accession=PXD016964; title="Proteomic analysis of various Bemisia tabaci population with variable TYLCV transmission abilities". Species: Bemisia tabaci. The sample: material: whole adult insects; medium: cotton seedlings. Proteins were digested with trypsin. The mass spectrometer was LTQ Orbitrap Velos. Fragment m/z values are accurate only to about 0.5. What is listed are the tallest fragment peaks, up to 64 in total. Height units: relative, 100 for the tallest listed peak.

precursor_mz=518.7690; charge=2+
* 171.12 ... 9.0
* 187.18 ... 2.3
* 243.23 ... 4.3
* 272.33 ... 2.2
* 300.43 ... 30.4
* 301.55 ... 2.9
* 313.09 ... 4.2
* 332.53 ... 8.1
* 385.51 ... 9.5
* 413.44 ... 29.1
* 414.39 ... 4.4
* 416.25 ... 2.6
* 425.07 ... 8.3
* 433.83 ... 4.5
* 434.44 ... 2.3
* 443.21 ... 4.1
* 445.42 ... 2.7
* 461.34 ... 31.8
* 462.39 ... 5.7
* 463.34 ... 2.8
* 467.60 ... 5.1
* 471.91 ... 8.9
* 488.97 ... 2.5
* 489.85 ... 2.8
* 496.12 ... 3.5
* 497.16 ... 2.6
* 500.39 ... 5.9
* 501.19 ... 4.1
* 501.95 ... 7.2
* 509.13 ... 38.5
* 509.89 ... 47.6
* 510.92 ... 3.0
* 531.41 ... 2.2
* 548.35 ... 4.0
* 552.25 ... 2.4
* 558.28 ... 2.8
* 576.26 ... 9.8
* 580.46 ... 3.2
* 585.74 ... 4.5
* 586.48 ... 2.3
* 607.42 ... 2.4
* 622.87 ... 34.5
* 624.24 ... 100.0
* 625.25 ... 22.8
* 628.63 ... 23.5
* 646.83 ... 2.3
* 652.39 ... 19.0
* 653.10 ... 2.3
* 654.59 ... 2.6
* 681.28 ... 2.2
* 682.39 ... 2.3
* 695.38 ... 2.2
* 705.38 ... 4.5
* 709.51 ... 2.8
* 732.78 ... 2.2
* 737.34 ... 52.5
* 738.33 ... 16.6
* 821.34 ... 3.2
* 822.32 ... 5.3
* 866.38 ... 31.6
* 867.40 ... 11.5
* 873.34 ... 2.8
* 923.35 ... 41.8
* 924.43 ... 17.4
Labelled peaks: 461.34 is y4; 624.24 is y5; 737.34 is y6; 866.38 is y7; 923.35 is y8; 171.12 is b2; 300.43 is b3; 413.44 is b4; 576.26 is b5; 705.38 is b6; 443.21 is y4-H2O; 558.28 is b5-H2O; 873.34 is b8-NH3; 509.89 is precursor-H2O^2; 414.39 is b4 iso1; 625.25 is y5 iso1; 738.33 is y6 iso1; 867.40 is y7 iso1; 924.43 is y8 iso1
Sequence: IGELYENAK (prob. 0.99)
Mods: none | Molecular formula: C46H73N11O16 | Precursor error: -0.2 ppm | Intensity explained: 63% | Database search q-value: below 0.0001 | Protein's organism: Bemisia tabaci | Order not shown by the fragments: N7-K9